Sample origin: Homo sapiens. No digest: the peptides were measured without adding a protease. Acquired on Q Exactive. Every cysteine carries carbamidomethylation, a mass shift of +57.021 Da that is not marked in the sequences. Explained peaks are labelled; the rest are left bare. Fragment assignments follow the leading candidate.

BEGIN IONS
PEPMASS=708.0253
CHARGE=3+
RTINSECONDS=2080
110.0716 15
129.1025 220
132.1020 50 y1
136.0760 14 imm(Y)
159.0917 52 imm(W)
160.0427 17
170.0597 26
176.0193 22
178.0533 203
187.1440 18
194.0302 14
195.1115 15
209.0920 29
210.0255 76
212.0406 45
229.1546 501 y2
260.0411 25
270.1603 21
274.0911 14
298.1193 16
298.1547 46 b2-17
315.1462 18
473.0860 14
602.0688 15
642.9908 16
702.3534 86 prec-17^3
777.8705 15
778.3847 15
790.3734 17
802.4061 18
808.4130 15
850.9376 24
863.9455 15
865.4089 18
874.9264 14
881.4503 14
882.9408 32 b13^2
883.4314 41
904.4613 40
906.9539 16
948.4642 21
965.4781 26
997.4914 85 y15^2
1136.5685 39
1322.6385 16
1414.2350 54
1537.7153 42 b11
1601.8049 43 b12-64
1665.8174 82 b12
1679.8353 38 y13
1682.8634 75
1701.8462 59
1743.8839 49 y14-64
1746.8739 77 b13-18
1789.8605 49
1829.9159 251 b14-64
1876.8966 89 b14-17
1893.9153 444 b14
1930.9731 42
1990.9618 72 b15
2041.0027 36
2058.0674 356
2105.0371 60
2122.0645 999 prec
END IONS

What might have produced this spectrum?
#1 KWQEEM[+15.9949]ELYRQKVEPL: 99%

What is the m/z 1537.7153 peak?
m/z 1537.7153 is due to b11, that is, the first 11 residues (KWQEEMELYRQ), charge 1+.